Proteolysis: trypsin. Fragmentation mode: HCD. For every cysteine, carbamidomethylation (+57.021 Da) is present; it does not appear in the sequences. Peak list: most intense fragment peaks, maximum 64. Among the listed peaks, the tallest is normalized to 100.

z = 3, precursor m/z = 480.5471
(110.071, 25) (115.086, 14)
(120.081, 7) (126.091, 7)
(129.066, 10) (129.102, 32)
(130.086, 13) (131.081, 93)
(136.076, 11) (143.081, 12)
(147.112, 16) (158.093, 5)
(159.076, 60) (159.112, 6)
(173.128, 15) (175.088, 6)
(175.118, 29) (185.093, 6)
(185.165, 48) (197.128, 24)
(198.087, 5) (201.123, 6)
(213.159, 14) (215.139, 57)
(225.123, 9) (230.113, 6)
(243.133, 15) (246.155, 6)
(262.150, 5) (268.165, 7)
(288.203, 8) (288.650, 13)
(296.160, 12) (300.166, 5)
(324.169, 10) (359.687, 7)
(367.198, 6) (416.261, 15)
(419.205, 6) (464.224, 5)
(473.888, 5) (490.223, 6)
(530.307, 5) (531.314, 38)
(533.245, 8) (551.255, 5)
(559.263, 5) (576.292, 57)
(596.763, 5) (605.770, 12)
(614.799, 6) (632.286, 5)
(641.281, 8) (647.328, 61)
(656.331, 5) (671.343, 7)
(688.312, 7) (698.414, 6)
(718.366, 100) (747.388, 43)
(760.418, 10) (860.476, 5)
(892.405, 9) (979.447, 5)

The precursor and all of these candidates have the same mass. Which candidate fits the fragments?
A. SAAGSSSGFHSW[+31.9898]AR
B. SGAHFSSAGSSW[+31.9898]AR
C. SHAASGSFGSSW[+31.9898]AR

The answer is A, SAAGSSSGFHSW[+31.9898]AR. How many b and y ions does each candidate match? 12 for A, 4 for B and 4 for C.

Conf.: 0.90
What each peak is: y1 (175.118) | y2 (246.155) | y3 (464.224) | y4 (551.255) | y5 (688.312) | y7 (892.405) | y8 (979.447) | y8++ (490.223) | y11++ (605.770) | y12++ (641.281) | b2 (159.076) | b3 (230.113) | y1-NH3 (158.093) | y4-H2O (533.245) | y11-H2O++ (596.763) | y12-H2O++ (632.286) | a2 (131.081) | immonium H (110.071) | immonium F (120.081)